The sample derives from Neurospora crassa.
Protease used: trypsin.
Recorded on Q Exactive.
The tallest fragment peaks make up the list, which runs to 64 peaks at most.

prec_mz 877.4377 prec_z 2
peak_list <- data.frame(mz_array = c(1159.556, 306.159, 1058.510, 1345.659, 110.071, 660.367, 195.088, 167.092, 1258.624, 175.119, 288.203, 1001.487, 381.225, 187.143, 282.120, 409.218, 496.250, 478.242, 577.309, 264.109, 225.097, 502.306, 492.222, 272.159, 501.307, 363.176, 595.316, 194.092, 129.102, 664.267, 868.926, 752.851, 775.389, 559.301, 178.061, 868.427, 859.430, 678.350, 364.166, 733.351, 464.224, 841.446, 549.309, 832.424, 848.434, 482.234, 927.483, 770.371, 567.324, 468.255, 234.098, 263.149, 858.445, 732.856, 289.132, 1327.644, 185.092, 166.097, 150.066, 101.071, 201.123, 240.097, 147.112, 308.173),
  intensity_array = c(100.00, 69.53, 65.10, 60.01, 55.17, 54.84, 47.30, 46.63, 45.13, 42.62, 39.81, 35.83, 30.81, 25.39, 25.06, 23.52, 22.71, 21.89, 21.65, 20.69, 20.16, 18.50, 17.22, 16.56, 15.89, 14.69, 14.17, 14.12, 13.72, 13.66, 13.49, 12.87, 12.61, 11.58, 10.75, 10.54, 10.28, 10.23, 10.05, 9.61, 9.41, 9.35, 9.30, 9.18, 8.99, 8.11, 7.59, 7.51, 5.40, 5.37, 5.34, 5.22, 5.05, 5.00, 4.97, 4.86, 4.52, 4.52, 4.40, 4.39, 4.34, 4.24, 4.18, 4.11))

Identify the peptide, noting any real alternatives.
TIGHSVTGPEDTAAELR
Match probability: 0.99
Not ruled out: none found

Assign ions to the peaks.
imm(H) at 110.071, GH-CO internal at 167.092, y1+ at 175.119, a2+ at 187.143, GH internal at 195.088, VT internal at 201.123, HS internal at 225.097, GHS-H2O internal at 264.109, b3+ at 272.159, GHS internal at 282.120, y2+ at 288.203, IGH internal at 308.173, a4+ at 381.225, b4+ at 409.218, a5+ at 468.255, b5-H2O+ at 478.242, b5+ at 496.250, a6+ at 567.324, b6-H2O+ at 577.309, b6+ at 595.316, y6+ at 660.367, b7-H2O+ at 678.350, y14-H2O++ at 732.856, y14-NH3++ at 733.351, y15++ at 770.371, y7+ at 775.389, b9-H2O+ at 832.424, precursor-H2O++ at 868.427, precursor-NH3++ at 868.926, y9+ at 1001.487, y10+ at 1058.510, y11+ at 1159.556, y12+ at 1258.624, y13-H2O+ at 1327.644, y13+ at 1345.659